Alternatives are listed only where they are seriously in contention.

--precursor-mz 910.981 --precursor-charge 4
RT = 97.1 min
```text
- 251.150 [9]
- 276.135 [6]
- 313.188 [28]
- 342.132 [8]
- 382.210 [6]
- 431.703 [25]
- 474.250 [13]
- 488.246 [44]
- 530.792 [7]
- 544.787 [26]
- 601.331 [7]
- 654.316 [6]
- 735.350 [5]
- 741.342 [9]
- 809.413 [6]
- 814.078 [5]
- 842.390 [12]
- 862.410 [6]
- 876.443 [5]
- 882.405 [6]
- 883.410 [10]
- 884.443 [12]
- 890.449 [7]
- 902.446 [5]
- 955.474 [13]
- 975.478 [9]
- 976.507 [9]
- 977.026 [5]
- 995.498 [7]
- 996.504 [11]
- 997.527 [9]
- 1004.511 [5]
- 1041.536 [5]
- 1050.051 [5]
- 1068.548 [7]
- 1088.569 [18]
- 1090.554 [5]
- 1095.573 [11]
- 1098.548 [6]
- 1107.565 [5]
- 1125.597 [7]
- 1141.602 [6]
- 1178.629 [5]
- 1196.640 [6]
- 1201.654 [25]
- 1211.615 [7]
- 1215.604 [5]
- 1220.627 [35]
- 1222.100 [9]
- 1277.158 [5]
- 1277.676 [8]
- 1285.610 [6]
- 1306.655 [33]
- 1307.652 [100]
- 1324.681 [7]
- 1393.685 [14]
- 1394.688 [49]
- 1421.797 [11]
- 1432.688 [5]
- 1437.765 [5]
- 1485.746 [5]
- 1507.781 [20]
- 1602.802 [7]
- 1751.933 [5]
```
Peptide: IHC(pam)SVHNIIIPEDFSIADKIQQILTSTGFSDK
ID confidence: 70%
Observed mass: 3639.895 Da
Fragment annotation: 251.15 = b2 | 342.13 = internal PED | 431.70 = b7++ | 488.25 = b8++ | 544.79 = b9++ | 601.33 = b10++ | 654.32 = y6 | 741.34 = y7 | 814.08 = y22+++ | 842.39 = y8 | 862.41 = b7 | 955.47 = y9 | 975.48 = b8 | 976.51 = y18++ | 1041.54 = y19-NH3++ | 1050.05 = y19++ | 1068.55 = y10 | 1088.57 = b9 | 1098.55 = y20-H2O++ | 1107.57 = y20++ | 1196.64 = y11 | 1201.65 = b10 | 1211.62 = y22-H2O++ | 1220.63 = y22++ | 1277.16 = y23++ | 1306.66 = y12-H2O | 1307.65 = y12-NH3 | 1324.68 = y12 | 1437.77 = y13 | 1485.75 = b26-NH3++ | 1751.93 = y16

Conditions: The origin of the sample is Homo sapiens. The study examines how H3.3K27M oncohistones drive CREB5/ID1 expression to sustain stem-like states in diffuse intrinsic pontine glioma cells, and how CREB5 cooperates with BRG1. Flag-tag immunoprecipitation coupled with mass spectrometry was used to identify interaction partners of a Flag-tagged bait, compared with an empty-vector control. Experimental condition: material: anti-Flag immunoprecipitate from whole-cell lysate; extract: Flag affinity pull-down, SDS-PAGE gel bands. Digestion was done with trypsin. The mass spectrometer used was Q Exactive HF, with HCD as the fragmentation method.